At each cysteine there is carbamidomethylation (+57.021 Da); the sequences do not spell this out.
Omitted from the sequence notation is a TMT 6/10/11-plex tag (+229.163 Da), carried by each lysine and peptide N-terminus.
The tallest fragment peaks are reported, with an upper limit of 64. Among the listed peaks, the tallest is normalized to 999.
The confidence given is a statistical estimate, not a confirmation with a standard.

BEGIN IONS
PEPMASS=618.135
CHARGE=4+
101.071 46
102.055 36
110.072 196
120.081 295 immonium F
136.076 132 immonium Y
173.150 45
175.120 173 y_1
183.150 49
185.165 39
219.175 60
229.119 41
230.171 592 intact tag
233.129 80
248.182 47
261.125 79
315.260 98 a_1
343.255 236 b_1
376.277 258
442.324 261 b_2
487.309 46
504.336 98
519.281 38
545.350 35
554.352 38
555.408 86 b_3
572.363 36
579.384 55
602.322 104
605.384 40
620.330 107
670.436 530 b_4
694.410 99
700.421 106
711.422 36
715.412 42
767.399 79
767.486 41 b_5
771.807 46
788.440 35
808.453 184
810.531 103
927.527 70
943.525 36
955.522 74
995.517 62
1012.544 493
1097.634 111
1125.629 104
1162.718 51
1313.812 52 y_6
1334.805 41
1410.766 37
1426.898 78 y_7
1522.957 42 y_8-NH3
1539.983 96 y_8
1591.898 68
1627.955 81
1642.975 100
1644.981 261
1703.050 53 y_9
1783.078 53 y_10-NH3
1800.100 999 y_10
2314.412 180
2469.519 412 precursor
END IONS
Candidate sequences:
#1 LVLDPYLLKYFNKR, very high, 99%
Chemical formula: C111[13C]12H196N23[15N]3O26
Explained intensity: 51%
Backbone bonds with an ion: 9 of 13
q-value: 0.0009
Protein's organism: Homo sapiens
Measured neutral mass: 2468.511 Da
Stretches of unproven order: K9-K13

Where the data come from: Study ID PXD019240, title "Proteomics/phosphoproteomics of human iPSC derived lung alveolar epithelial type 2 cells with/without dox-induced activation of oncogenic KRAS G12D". Sample origin: Homo sapiens. Conditions of this sample: strain: iPSC line with NKX2-1 GFP and SFTPC tdTomato reporters; material: iPSC-derived alveolar epithelial type 2 cells; genotype: doxycycline-inducible KRAS G12D in AAVS1; extract: whole proteome; tmt mix: doxycycline vs vehicle. The digestion used trypsin. Acquisition was done on Q Exactive HF-X. Peaks come from MaxQuant's processed lists, in which most multiply charged fragments are given as 1+.